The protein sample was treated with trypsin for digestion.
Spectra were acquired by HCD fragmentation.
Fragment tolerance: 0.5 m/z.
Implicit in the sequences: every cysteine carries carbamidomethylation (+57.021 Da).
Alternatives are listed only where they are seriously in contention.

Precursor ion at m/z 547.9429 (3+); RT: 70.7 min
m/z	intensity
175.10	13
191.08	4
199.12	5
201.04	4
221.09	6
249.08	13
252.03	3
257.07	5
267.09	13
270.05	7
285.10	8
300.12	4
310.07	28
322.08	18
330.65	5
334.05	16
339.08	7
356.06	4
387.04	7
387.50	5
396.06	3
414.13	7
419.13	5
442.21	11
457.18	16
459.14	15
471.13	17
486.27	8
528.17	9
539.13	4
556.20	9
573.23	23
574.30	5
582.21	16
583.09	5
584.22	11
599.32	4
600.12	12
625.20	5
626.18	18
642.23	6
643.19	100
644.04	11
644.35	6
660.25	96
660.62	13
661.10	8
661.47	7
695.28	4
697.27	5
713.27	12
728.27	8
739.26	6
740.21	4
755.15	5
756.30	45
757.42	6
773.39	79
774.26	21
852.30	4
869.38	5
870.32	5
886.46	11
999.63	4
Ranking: {"[Carbamyl]-EHFADLLLSNHFR": 0.70}
Assignments: 643.19 -> b5, 660.25 -> y5, 773.39 -> y6, 756.30 -> b6, 310.07 -> b2, 573.23 -> y4, 774.26 -> y6 isotope, 322.08 -> y2 or b5 2+, 457.18 -> b3, 334.05 -> y8 3+, 459.14 -> y3, 175.10 -> y1, 660.62 -> b11 2+, 886.46 -> y7, 442.21 -> y3-NH3, 644.04 -> b5 isotope, 528.17 -> b4, 556.20 -> y4-NH3, 757.42 -> b6 isotope, 642.23 -> y5-H2O, 869.38 -> b7, 330.65 -> y5 2+, 574.30 -> y4 isotope, 625.20 -> b5-H2O, 999.63 -> y8